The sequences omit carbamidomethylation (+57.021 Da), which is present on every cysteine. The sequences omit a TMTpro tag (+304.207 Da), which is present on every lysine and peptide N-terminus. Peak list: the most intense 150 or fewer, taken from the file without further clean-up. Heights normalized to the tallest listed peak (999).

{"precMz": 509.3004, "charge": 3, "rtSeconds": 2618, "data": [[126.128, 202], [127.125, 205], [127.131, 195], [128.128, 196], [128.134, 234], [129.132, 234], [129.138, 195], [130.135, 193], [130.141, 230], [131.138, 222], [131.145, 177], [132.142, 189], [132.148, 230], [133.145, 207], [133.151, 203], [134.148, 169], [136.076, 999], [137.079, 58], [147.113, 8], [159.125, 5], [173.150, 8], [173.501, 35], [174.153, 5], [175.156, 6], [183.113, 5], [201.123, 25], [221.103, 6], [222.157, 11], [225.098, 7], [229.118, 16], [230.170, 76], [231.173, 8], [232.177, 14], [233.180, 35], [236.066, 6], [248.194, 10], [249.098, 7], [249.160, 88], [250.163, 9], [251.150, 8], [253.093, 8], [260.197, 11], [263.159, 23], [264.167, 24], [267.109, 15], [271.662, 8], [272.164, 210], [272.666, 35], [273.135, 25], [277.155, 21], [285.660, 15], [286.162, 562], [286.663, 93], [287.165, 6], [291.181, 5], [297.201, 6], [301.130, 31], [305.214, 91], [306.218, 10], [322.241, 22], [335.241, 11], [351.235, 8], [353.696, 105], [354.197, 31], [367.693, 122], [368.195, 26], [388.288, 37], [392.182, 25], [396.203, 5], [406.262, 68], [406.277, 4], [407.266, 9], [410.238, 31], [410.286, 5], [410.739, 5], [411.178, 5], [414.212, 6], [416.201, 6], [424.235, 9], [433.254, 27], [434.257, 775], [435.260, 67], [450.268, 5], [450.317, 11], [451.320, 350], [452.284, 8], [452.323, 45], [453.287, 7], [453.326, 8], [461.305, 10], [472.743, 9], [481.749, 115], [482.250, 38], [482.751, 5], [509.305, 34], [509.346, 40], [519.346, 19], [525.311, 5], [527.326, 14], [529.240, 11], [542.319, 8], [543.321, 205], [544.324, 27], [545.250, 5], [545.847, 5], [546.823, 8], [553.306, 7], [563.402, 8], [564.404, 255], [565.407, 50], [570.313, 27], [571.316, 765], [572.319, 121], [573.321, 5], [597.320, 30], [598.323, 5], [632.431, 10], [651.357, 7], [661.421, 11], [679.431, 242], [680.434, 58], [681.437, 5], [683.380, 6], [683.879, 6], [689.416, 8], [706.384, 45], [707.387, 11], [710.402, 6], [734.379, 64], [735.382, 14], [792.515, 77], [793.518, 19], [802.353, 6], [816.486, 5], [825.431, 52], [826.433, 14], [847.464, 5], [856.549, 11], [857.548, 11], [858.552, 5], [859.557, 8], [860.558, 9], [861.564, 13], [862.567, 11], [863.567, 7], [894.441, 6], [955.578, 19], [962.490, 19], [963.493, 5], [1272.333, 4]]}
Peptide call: EHYIDLK (very high, 99%)
Modifications: only the fixed ones; Theoretical neutral mass: 1524.8797 Da; Error: -0.2 ppm; Cleavages seen: 6 of 6
Peaks accounted for:
y1 +K: 451.320
y2 +L: 564.404
y3 +D: 679.431
y4 +I: 792.515
y5 +Y: 955.578
y6^2 +H: 546.823
b1 +E: 434.257
b2 +H: 571.316
b2^2: 286.162
b3 +Y: 734.379
b3^2: 367.693
b4 +I: 847.464
b4^2: 424.235
b5 +D: 962.490
b5^2: 481.749
y3-H2O: 661.421
b2-H2O: 553.306
b2-H2O^2: 277.155
b5-H2O^2: 472.743
a1: 406.262
a2: 543.321
a3: 706.384
internal ID-CO: 201.123
internal ID: 229.118
internal HY-CO: 273.135
internal HY: 301.130
internal YID: 392.182
internal HYI: 414.212
internal HYID: 529.240
imm Y: 136.076
tag ion: 305.214
reporter: 126.128
reporter: 127.125
reporter: 127.131
reporter: 128.128
reporter: 128.134
reporter: 129.132
reporter: 129.138
reporter: 130.135
reporter: 130.141
reporter: 131.138
reporter: 131.145
reporter: 132.142
reporter: 132.148
reporter: 133.145
reporter: 133.151
reporter: 134.148
imm Y+i: 137.079
b2^2+i: 286.663
b2^2+2i: 287.165
tag ion+i: 306.218
b3^2+i: 368.195
a1+i: 407.266
b1+i: 435.260
y1+i: 452.323
y1+2i: 453.326
b5^2+i: 482.250
b5^2+2i: 482.751
a2+i: 544.324
y2+i: 565.407
b2+i: 572.319
b2+2i: 573.321
y3+i: 680.434
y3+2i: 681.437
a3+i: 707.387
b3+i: 735.382
y4+i: 793.518
b5+i: 963.493

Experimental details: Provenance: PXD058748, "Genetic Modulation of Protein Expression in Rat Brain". organism=Rattus norvegicus. Sample details: material: whole brain. Cleaved with trypsin. Instrument used: Orbitrap Fusion. Fragmentation used: HCD.